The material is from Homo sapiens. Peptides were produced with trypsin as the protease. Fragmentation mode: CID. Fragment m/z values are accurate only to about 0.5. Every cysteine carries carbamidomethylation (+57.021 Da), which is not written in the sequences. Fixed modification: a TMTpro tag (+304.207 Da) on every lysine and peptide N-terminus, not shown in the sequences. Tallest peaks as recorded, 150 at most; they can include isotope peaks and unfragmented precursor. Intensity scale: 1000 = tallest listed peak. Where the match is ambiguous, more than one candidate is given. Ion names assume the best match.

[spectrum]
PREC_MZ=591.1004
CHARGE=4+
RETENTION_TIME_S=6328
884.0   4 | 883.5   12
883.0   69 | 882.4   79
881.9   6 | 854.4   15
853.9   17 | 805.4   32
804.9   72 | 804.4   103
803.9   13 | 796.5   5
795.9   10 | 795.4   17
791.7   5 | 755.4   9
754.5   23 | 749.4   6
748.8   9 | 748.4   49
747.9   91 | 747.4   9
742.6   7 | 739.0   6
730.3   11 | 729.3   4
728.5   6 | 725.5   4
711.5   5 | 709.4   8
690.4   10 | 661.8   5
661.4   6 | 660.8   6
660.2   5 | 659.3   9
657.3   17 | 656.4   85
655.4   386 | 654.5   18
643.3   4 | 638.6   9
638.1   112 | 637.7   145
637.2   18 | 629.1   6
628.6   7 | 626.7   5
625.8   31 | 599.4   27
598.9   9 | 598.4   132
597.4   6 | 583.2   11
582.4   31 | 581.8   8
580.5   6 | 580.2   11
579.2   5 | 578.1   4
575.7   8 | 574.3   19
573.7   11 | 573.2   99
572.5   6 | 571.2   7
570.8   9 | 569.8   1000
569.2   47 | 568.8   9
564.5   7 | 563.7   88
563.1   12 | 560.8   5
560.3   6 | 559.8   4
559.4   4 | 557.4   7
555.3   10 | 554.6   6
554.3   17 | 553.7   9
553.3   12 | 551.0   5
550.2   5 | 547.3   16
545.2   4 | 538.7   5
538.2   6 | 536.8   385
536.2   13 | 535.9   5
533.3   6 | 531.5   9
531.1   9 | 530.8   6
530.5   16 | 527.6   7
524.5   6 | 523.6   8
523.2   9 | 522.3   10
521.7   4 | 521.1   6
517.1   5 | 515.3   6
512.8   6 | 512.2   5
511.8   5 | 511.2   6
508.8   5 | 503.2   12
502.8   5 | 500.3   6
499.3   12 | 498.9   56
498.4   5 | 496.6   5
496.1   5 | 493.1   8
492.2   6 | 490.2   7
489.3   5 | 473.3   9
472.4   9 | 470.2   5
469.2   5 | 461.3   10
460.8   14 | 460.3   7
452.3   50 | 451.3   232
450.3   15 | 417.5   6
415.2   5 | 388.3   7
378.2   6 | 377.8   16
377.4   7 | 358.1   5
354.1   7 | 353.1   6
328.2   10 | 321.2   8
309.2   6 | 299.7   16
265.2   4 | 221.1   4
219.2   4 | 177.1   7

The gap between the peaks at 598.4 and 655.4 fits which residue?
Observed difference: 57.0. Matching residue: glycine (G). Residue mass: 57.0.

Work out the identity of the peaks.
y1	451.3
y1 M+1	452.3
b5(2+)	569.8
y2	598.4
b6(2+)	625.8
y3	655.4
y3 M+1	656.4
b8(2+)	747.9
y4	754.5
y4 M+1	755.4
b9(2+)	804.4
b11(2+)	882.4

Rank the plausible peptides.
EKAEALEDLVGFK, probability 99%

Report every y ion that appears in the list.
y1, y2, y3 and y4.

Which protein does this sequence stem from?
Proliferation marker protein Ki-67 (MKI67, P46013), residues 2429 to 2441.

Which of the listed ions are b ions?
b5, b6, b8, b9 and b11.

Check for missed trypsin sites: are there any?
The sequence shows 1: after K2.